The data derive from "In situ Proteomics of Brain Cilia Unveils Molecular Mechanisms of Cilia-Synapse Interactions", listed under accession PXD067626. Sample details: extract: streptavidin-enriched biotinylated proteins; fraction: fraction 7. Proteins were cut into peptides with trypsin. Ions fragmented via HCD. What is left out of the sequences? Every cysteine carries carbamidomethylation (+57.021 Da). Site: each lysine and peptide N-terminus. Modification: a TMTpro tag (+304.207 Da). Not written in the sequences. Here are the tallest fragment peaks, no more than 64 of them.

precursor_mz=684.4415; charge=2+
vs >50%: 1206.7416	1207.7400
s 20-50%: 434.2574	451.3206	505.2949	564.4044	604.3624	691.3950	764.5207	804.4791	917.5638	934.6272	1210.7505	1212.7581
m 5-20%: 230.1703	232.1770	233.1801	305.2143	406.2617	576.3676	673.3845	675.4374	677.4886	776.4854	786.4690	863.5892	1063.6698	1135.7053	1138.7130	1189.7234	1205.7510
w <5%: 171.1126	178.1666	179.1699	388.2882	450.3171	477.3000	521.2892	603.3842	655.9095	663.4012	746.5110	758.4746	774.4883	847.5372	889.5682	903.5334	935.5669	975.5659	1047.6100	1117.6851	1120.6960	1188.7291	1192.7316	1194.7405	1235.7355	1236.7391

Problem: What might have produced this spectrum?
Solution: EAVSILK
Estimated confidence: 0.95
Other contenders: none

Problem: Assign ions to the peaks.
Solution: 171.1126 is AV internal, 305.2143 is cleaved tag, 406.2617 is a1+, 434.2574 is b1+, 451.3206 is y1+, 477.3000 is a2+, 505.2949 is b2+, 564.4044 is y2+, 576.3676 is a3+, 604.3624 is b3+, 663.4012 is a4+, 673.3845 is b4-H2O+, 675.4374 is prec-H2O++, 677.4886 is y3+, 691.3950 is b4+, 746.5110 is y4-H2O+, 764.5207 is y4+, 776.4854 is a5+, 786.4690 is b5-H2O+, 804.4791 is b5+, 863.5892 is y5+, 889.5682 is a6+, 917.5638 is b6+, 934.6272 is y6+

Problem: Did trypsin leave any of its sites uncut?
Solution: No, none.

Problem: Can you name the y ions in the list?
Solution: y1, y2, y3, y4, y5 and y6.

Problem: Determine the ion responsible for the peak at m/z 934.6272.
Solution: The peak at m/z 934.6272 belongs to y6+, i.e. the last 6 residues (AVSILK), charge 1+.